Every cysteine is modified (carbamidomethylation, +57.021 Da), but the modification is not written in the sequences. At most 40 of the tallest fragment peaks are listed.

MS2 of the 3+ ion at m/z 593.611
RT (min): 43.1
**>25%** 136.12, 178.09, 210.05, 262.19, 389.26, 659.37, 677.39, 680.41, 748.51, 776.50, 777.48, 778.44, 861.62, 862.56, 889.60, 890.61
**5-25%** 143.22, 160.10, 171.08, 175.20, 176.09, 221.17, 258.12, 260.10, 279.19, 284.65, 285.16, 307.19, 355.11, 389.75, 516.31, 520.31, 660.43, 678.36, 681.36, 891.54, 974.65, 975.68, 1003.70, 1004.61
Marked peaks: {"175.20": "y1 +R", "262.19": "y2 +S", "520.31": "y4 +EE", "680.41": "y5 +C", "777.48": "y6 +P", "1003.70": "y8 +LL", "677.39": "b6", "776.50": "b7 +V", "889.60": "b8 +L", "659.37": "b6-H2O", "678.36": "b6 M+1", "681.36": "y5 M+1", "778.44": "y6 M+1", "1004.61": "y8 M+1"}
Interpretation: RGESCSVLLPCEESR
Probability correct: 99%
Modifications: only the fixed ones | Monoisotopic mass: 1777.8087 Da | Matched intensity: 40% | Measured neutral mass: 1777.811 Da | Termini: one end was not made by the enzyme | Residues the ladder does not order: R1-S6

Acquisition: The peptides result from digestion with trypsin. Fragmentation method: HCD. Fragment masses are of low resolution, good to about 0.5 m/z.